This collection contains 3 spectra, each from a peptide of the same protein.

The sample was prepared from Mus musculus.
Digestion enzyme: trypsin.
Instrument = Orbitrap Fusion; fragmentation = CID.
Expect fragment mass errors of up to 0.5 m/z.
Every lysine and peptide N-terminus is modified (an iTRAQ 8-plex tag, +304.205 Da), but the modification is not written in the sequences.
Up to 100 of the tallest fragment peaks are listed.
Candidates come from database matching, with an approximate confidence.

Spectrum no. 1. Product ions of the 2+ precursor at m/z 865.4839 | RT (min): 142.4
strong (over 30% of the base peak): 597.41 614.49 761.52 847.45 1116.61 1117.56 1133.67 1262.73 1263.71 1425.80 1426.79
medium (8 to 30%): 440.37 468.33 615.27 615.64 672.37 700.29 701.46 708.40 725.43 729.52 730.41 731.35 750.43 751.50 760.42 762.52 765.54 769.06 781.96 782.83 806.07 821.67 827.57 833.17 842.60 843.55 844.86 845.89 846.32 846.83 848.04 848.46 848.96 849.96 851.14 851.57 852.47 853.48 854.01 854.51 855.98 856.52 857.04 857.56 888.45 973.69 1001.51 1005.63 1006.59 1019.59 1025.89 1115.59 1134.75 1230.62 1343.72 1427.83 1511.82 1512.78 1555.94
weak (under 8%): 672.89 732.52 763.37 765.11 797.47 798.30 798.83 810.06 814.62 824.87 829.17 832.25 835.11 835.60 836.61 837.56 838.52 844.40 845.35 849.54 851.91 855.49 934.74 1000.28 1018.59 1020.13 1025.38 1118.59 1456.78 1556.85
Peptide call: YEQYLDNLLVR
Probability correct: 90%
Marked peaks: a1 = 440.37 | b1 = 468.33 | b2 = 597.41 | y5 = 614.49 | b3-NH3 = 708.40 | b3 = 725.43 | y6 = 729.52 | y6 13C = 730.41 | y7 = 842.60 | y7 13C = 843.55 | parent-H2O^2 = 856.52 | b4 = 888.45 | b5 = 1001.51 | y8 = 1005.63 | y8 13C = 1006.59 | b6 = 1116.61 | b6 13C = 1117.56 | y9 = 1133.67 | y9 13C = 1134.75 | b7 = 1230.62 | y10 = 1262.73 | y10 13C = 1263.71 | b8 = 1343.72 | b9 = 1456.78 | b10 = 1555.94 | b10 13C = 1556.85

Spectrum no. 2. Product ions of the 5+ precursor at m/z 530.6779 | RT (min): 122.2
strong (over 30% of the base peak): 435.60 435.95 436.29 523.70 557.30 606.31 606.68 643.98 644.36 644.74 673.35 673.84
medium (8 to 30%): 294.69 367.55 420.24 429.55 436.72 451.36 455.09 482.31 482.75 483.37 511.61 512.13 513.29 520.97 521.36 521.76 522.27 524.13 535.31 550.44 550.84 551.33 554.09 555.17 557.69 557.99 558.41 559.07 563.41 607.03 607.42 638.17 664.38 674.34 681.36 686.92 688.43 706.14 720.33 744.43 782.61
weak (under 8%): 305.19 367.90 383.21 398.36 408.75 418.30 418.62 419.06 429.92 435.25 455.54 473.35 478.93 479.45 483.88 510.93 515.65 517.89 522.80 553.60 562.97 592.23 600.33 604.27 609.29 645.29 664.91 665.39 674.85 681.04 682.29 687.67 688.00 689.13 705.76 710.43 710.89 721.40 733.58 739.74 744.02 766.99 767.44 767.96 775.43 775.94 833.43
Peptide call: DDGQLFHIDFGHFLDHK
Probability correct: 99%
Marked peaks: b1 = 420.24 | y8^3 = 435.60 | y1 = 451.36 | b2 = 535.31 | b3 = 592.23 | y12^3 or b8-H2O^2 = 606.68 | b9^2 = 673.35 | b4 = 720.33 | b4 13C = 721.40 | b5 = 833.43

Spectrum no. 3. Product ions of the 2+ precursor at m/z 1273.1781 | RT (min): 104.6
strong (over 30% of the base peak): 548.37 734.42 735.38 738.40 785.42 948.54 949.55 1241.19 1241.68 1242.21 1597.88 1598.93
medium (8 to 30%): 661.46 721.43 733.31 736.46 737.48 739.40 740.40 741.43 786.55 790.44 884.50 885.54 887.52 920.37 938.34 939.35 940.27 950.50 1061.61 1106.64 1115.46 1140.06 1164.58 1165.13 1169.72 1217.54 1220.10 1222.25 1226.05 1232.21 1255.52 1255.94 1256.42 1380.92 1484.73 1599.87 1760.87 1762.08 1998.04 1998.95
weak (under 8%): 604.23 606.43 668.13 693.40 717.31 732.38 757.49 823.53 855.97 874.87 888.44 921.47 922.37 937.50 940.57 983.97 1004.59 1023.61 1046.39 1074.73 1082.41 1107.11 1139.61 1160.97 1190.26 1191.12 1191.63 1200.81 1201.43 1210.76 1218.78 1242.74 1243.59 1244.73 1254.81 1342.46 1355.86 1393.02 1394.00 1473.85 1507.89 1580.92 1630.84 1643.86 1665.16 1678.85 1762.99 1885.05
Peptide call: AM(+15.99)YVYPPNVESSPELPK
Probability correct: 99%
Marked peaks: y2 = 548.37 | y3 = 661.46 | y10-H2O^2 = 693.40 | a4 = 757.49 | b4 = 785.42 | b4 13C = 786.55 | y4 = 790.44 | y5 = 887.52 | y5 13C = 888.44 | b5 = 948.54 | b5 13C = 949.55 | y7 = 1061.61 | b10 = 1484.73 | y12-NH3 = 1580.92 | y12 = 1597.88 | y12 13C = 1598.93 | a12 = 1630.84 | y13 = 1760.87 | b15 = 1998.04 | b15 13C = 1998.95

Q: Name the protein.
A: Phosphatidylinositol 4,5-bisphosphate 3-kinase catalytic subunit alpha isoform (Pik3ca, P42337).

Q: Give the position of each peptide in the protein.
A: AMYVYPPNVESSPELPK (163-179), YEQYLDNLLVR (641-651), DDGQLFHIDFGHFLDHK (925-941).

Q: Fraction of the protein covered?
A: Covered: 45 of 1068 residues = 4%.